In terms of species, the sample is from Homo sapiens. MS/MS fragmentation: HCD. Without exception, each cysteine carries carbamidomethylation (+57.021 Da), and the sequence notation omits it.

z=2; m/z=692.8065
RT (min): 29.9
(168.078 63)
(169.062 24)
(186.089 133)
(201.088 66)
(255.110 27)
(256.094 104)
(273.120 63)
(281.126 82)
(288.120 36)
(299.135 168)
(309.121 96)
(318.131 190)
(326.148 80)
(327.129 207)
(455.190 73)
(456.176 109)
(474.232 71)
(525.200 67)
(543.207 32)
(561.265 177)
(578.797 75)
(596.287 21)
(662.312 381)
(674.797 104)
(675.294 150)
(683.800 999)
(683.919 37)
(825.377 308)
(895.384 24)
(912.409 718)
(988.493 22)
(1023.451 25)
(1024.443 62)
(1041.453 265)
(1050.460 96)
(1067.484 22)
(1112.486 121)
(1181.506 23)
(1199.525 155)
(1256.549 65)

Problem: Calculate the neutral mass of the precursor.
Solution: 1383.598 Da [(m/z − 1.00728) × 2].

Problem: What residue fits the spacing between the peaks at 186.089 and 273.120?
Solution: Between the peaks lies a gap of 87.031, matching serine (S), for which the residue mass is 87.032.

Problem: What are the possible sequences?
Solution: QGSAESYTSRPSD - almost certain, 99%

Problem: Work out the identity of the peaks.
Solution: 318.131 -> y3, 474.232 -> y4, 561.265 -> y5, 662.312 -> y6, 825.377 -> y7, 912.409 -> y8, 1041.453 -> y9, 1112.486 -> y10, 1199.525 -> y11, 1256.549 -> y12, 186.089 -> b2, 273.120 -> b3, 1067.484 -> b10, 895.384 -> y8-NH3, 1023.451 -> y9-H2O, 1181.506 -> y11-H2O, 168.078 -> b2-H2O, 169.062 -> b2-NH3, 255.110 -> b3-H2O, 256.094 -> b3-NH3, 326.148 -> b4-H2O, 327.129 -> b4-NH3, 455.190 -> b5-H2O, 456.176 -> b5-NH3, 543.207 -> b6-NH3, 1050.460 -> b10-NH3, 683.800 -> p-H2O++, 201.088 -> AE internal, 288.120 -> SAE internal

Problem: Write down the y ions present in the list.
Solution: y3, y4, y5, y6, y7, y8, y9, y10, y11 and y12.

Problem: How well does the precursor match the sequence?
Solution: theoretical_mz=692.8024; error=+5.9 ppm.

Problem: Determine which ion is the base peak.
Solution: Peak at m/z 683.800, assigned p-H2O++: the whole peptide after loss of water.

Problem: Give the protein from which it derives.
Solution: Voltage-dependent L-type calcium channel subunit beta-1 (CACNB1, Q02641), residues 57 to 69.